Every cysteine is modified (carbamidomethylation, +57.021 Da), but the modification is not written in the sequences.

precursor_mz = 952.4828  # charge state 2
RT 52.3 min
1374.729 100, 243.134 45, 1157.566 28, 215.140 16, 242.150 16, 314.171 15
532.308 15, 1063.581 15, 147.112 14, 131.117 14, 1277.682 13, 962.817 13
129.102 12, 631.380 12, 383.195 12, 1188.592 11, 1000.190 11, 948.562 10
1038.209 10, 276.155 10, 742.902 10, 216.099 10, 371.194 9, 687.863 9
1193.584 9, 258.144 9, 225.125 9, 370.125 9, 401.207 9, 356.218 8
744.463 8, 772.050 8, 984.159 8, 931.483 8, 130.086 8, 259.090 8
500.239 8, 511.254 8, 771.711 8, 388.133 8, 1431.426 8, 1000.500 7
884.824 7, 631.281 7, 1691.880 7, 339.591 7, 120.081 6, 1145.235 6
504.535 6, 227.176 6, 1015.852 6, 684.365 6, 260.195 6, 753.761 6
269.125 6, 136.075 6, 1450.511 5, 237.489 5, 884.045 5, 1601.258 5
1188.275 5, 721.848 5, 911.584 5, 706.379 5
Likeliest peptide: ELASQPDVDGFLVGGASLK via the M+1 peak, 0.65; or ELASQ[Deamidated]PDVDGFLVGGASLK, 0.25
Organism: Homo sapiens
Matched peaks for the leading candidate:
1374.73 → y14
243.13 → b2
215.14 → a2
314.17 → b3
532.31 → y6
1063.58 → y11
147.11 → y1
1277.68 → y13
129.10 → y1-H2O
631.38 → y7
383.20 → b4-H2O
948.56 → y10
742.90 → y15-H2O²⁺
216.10 → int. SQ
687.86 → y14²⁺
225.13 → b2-H2O
401.21 → b4
744.46 → y8
130.09 → y1-NH3
511.25 → b5-H2O
120.08 → imm. F
260.20 → y2

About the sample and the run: The material is from Homo sapiens. Proteolysis was carried out with trypsin. The fragmentation method was HCD.